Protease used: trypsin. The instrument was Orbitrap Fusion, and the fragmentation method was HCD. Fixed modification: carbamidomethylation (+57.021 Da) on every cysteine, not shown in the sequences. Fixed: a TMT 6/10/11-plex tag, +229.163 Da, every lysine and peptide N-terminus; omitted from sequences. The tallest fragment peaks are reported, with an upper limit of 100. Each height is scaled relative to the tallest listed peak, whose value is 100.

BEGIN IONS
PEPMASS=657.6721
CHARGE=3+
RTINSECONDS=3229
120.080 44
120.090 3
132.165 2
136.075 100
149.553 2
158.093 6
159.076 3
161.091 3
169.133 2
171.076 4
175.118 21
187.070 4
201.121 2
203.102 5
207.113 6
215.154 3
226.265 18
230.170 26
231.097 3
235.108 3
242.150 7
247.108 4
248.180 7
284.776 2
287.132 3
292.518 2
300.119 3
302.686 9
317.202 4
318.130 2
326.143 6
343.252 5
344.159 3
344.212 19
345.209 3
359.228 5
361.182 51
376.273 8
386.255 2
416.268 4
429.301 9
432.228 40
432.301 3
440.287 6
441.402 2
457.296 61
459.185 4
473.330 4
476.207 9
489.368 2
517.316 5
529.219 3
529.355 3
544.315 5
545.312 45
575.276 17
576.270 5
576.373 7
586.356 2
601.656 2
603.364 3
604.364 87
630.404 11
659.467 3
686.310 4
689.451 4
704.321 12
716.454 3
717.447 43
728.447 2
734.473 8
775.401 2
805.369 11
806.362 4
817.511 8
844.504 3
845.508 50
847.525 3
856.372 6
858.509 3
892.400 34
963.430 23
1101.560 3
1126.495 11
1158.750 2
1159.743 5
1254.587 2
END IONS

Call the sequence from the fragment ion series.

The precursor is at m/z 657.6721, its charge is 3+, and its neutral mass is 1969.994 Da.

The y ladder begins at 19.018 (water plus a proton) and is read from the C-terminus:
y1 175.118: +156.100 = R
y(n) 361.182: +186.064 = perhaps W, or A + D, or E + G (order unknown)
y(n) 476.207: +115.025 = D
y(n) 575.276: +99.069 = V
y(n) 704.321: +129.045 = E
y(n) 805.369: +101.048 = T
y(n) 892.400: +87.031 = S
y(n) 963.430: +71.030 = A
y(n) 1126.495: +163.065 = Y
Difference between MH+ and the last y ion: 844.51 = an unresolved gap

For the b series, read from the N-terminus and start from a proton (1.007):
b1 344.212: +343.205 = N with the terminal +229.16
b2 457.296: +113.084 = L/I
b3 604.364: +147.068 = F
b4 717.447: +113.083 = L/I
b5 845.508: +128.061 = Q

Putting the steps together: NLFLQYASTEVD[186.064]R. This is not a full sequence. L = Leu or Ile.

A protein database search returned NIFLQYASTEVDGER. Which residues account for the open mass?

GE accounts for the 186.064 gap (calc. 186.064).
Total: 1969.995 Da calculated, 1969.994 Da from the precursor.

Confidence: very strong, 99%
Peaks accounted for: 175.118 is y1, 361.182 is y3, 476.207 is y4, 575.276 is y5, 704.321 is y6, 805.369 is y7, 892.400 is y8, 963.430 is y9, 1126.495 is y10, 344.212 is b1, 457.296 is b2, 604.364 is b3, 717.447 is b4, 845.508 is b5, 158.093 is y1-NH3, 287.132 is y2-NH3, 344.159 is y3-NH3, 459.185 is y4-NH3, 686.310 is y6-H2O, 586.356 is b3-H2O, 429.301 is a2, 576.373 is a3, 689.451 is a4, 817.511 is a5, 159.076 is internal AS, 187.070 is internal GE, 203.102 is internal TE-CO, 207.113 is internal YA-CO, 231.097 is internal TE, 235.108 is internal YA, 242.150 is internal LQ, 300.119 is internal STE-H2O, 318.130 is internal STE, 120.080 is Imm-F, 136.075 is Imm-Y, 230.170 is cleaved tag